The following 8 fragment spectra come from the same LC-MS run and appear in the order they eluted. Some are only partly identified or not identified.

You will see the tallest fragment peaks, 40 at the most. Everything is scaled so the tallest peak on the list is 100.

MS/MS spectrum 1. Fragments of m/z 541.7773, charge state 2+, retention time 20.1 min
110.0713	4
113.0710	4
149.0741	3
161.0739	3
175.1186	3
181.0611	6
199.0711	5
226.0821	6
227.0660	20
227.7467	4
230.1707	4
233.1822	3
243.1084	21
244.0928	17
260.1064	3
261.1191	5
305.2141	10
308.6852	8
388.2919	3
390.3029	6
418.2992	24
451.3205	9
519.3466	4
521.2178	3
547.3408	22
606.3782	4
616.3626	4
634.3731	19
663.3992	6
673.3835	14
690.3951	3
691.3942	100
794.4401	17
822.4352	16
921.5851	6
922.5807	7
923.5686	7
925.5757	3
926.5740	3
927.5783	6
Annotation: y2-H2O 243.1084; y2-NH3 244.0928; int MQ 260.1064; y2 261.1191; cleaved tag 305.2141; a1 390.3029; b1 418.2992; a2 519.3466; b2 547.3408; a3 606.3782; b3-H2O 616.3626; b3 634.3731; a4 663.3992; b4-H2O 673.3835; b4 691.3942; a5 794.4401; b5 822.4352
Peptide candidates:
1. (+304.21)-LESGMQN [high]
Theoretical neutral mass: 1081.5398 Da; Bonds covered: 5 of 6; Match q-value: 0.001; Protein: Keratin, type II cytoskeletal 8 (KRT8, P05787)

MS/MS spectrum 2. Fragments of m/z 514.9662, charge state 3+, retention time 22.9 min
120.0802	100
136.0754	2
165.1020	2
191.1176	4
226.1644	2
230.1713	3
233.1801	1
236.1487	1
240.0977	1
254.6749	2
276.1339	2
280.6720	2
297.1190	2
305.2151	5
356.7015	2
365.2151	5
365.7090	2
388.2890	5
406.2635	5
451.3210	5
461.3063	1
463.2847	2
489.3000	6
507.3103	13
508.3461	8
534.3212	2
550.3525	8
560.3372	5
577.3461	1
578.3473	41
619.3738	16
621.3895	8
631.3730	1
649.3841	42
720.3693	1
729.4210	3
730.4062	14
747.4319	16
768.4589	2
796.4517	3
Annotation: imm F 120.0802; y1^2 226.1644; int QQ(-17.03) 240.0977; y2^2 254.6749; int FQ 276.1339; int QQ(-17.03)G 297.1190; cleaved tag 305.2151; y4-NH3^2 365.7090; b1 406.2635; y1 451.3210; b2-H2O 489.3000; b2 507.3103; y2 508.3461; a3 550.3525; b3-H2O 560.3372; b3 578.3473; y3 619.3738; a4 621.3895; b4-H2O 631.3730; b4 649.3841; y4-H2O 729.4210; y4-NH3 730.4062; y4 747.4319; a5 768.4589; b5 796.4517
Peptide candidates:
1. (+304.21)-TTAAFQQ(-17.03)GK(+304.21) [very low]
2. (+304.21)-TTAAFQ(-17.03)QGK(+304.21) [very low]
The site of the modification is ambiguous.

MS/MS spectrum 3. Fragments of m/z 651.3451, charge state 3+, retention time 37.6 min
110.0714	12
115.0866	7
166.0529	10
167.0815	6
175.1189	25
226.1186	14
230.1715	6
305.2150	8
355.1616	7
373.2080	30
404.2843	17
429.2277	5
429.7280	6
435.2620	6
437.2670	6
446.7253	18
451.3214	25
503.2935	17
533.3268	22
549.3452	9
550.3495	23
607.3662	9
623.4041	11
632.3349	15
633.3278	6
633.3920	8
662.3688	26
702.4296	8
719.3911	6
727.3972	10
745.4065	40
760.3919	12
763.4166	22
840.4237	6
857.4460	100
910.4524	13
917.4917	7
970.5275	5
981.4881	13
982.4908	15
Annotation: y1 175.1189; int PQ 226.1186; cleaved tag 305.2150; int PQE 355.1616; b1 404.2843; y8^2 429.2277; y8^2+i 429.7280; y5 503.2935; b2 533.3268; y6 632.3349; b3 662.3688; b4-H2O 745.4065; y7 760.3919; b4 763.4166; y8-NH3 840.4237; y8 857.4460; b5 910.4524; b6-CH4SO 917.4917; y9 970.5275; b6 981.4881; b6+i 982.4908
Peptide candidates:
1. (+304.21)-VEETM(+15.99)ALPQEGSLAR via the M+1 peak [very high]
Theoretical neutral mass: 1950.0053 Da; Bonds covered: 11 of 14; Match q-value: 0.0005; Protein: Dynamin-binding protein (DNMBP, Q6XZF7)

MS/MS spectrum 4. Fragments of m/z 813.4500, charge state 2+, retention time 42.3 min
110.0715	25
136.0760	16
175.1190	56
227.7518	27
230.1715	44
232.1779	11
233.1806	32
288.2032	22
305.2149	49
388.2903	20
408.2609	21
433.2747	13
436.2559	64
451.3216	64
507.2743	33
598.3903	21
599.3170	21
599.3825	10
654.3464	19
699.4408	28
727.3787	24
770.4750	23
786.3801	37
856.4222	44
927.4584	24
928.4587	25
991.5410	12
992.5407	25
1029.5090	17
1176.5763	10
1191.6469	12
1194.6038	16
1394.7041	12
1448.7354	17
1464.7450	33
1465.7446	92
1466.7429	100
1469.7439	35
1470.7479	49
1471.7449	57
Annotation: imm Y 136.0760; cleaved tag 305.2149; a1 408.2609; b1 436.2559; y1 451.3216; y2 598.3903; b2 599.3170; y3 699.4408; b3 727.3787; y4 770.4750; b4 856.4222; b5 927.4584; b5+i 928.4587
Peptide candidates:
1. (+304.21)-MYQEATFK(+304.21) [very high]
Theoretical neutral mass: 1624.8780 Da; Bonds covered: 7 of 7; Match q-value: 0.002; Protein: Serpin B9 (SERPINB9, P50453)

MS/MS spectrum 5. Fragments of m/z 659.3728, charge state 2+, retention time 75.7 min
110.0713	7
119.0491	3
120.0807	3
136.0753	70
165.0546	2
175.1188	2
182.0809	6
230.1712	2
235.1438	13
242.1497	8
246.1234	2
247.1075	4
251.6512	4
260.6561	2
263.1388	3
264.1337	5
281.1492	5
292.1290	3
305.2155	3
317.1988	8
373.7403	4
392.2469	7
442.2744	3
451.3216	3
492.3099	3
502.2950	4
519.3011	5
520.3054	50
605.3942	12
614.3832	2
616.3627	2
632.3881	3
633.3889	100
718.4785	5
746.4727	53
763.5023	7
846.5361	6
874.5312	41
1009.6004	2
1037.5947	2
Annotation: imm Y 136.0753; y1 182.0809; int QL 242.1497; y2-H2O 263.1388; int QY-CO 264.1337; y2 281.1492; int QY 292.1290; cleaved tag 305.2155; b1 392.2469; a2 492.3099; b2-H2O 502.2950; b2 520.3054; a3 605.3942; b3-NH3 616.3627; b3 633.3889; a4 718.4785; b4 746.4727; a5 846.5361; b5 874.5312; a6 1009.6004; b6 1037.5947
Peptide candidates:
1. (+304.21)-SQLLQYVY [very high]
Theoretical neutral mass: 1316.7301 Da; Bonds covered: 7 of 7; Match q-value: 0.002; Protein: DNA replication licensing factor MCM4 (MCM4, P33991)

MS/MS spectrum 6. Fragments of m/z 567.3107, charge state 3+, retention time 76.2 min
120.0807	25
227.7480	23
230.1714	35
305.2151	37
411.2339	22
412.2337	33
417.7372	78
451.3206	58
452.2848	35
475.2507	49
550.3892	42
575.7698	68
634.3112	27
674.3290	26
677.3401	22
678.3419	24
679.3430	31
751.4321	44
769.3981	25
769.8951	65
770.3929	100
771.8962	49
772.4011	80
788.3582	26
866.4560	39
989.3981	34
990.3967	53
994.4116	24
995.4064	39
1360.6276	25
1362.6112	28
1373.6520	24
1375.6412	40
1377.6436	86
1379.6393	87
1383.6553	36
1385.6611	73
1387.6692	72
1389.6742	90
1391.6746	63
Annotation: imm F 120.0807; cleaved tag 305.2151; y4^2 417.7372; y1 451.3206; b1 452.2848; y5^2 475.2507; y2 550.3892; b4 751.4321; b5 866.4560
Peptide candidates:
1. (+304.21)-FLADDFDVK(+304.21) with a sodium ion in place of a proton (+21.982 Da) (unlocalised) [high]
Protein: Conserved oligomeric Golgi complex subunit 7 (COG7, P83436)

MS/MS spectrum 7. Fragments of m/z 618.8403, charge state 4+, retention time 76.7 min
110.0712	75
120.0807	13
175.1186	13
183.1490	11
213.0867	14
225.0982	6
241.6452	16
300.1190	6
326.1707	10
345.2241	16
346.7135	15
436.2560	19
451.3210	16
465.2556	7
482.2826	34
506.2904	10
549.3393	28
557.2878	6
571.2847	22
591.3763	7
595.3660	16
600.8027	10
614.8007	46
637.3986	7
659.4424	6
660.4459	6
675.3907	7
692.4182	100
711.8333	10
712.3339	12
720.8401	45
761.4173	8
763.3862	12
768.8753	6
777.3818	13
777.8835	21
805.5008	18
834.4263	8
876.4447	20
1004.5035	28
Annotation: imm H 110.0712; y1 175.1186; int PD 213.0867; int HS 225.0982; y4^2 241.6452; int SPD 300.1190; int IPD 326.1707; y3 345.2241; y6^2 346.7135; b1 436.2560; y4-NH3 465.2556; y4 482.2826; b2 549.3393; b7^2 571.2847; y5 595.3660; b8^2 614.8007; y6-NH3 675.3907; y6 692.4182; b10-H2O^2 711.8333; b10-NH3^2 712.3339; b10^2 720.8401; b4 761.4173; b11-NH3^2 768.8753; b11^2 777.3818; b11^2+i 777.8835; y7 805.5008; b5 876.4447; b6 1004.5035
Peptide candidates:
1. (+304.21)-MIPDDQHSPDLILPLHGLR via the M+1 peak [very high]
Theoretical neutral mass: 2470.3327 Da; Bonds covered: 15 of 18; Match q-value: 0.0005; Protein: Low-density lipoprotein receptor-related protein 5 (LRP5, O75197)

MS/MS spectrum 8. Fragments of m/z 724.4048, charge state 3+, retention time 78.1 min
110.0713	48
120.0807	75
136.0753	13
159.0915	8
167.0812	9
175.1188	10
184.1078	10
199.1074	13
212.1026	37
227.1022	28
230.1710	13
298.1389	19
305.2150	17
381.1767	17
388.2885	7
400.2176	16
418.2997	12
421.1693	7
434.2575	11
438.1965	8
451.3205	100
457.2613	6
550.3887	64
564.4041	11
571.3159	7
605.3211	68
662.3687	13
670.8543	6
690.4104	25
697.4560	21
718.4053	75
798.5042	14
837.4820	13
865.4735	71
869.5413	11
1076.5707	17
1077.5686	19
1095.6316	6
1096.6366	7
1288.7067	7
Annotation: imm F 120.0807; int PN-CO 184.1078; int PE-CO 199.1074; int PN 212.1026; int PE 227.1022; int PEA 298.1389; cleaved tag 305.2150; b1 434.2575; int PNPE 438.1965; y1 451.3205; y2 550.3887; b3 605.3211; a4 690.4104; y3 697.4560; b4 718.4053; y4 798.5042; a5 837.4820; b5 865.4735; y5 869.5413; b7 1076.5707; b7+i 1077.5686; y7 1095.6316; y7+i 1096.6366
Peptide candidates:
1. (+304.21)-EGNIFPNPEATFVK(+304.21) [very high]
Theoretical neutral mass: 2170.1920 Da; Bonds covered: 10 of 13; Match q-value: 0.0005; Protein: FACT complex subunit SPT16 (SUPT16H, Q9Y5B9)

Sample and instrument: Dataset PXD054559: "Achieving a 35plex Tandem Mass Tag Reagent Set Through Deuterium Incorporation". Sample organism: Homo sapiens. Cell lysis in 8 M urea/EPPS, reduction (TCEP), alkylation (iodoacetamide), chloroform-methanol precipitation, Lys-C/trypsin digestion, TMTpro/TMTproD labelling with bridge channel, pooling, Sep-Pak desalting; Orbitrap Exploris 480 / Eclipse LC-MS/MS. Conditions of this sample: material: cells. Cleaved with trypsin. Precursor fragmentation: HCD.